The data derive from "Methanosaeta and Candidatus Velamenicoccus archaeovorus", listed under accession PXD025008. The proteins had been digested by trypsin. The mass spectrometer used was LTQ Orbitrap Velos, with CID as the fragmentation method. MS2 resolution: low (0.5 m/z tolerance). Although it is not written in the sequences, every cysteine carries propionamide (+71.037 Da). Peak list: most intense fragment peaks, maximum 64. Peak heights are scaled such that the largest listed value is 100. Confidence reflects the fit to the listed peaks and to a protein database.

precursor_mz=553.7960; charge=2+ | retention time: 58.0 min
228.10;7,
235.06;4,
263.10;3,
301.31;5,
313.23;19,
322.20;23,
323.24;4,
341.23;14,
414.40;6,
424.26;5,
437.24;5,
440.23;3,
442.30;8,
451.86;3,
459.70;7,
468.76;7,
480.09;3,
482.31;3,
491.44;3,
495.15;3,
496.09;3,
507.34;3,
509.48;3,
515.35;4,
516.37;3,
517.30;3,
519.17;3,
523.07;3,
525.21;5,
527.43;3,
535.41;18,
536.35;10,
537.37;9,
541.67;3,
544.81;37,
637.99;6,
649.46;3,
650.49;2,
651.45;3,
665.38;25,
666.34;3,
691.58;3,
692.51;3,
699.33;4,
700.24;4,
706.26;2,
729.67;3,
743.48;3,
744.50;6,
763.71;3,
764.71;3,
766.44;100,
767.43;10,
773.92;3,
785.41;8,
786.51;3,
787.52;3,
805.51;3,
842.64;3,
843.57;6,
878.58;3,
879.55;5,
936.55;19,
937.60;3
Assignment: GLGITIDDFR (confidence 99%)
PTMs: none | Elemental formula: C49H79N13O16 | Theoretical neutral mass: 1105.5768 Da | Precursor mass error: +0.6 ppm | Share of listed intensity explained: 59% | Bonds covered: 6 of 9 | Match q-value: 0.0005 | Neutral mass: 1105.577 Da | Order taken from the database: G1-L2, I6-D7, F9-R10
Ions assigned: y2 322.20, y3 437.24, y5 665.38, y6 766.44, y7 879.55, y8 936.55, b3 228.10, b4 341.23, b5 442.30, b8 785.41, b5-H2O 424.26, a4 313.23, a6 527.43, prec-H2O^2 544.81, y5 M+1 666.34, b8 M+1 786.51, y8 M+1 937.60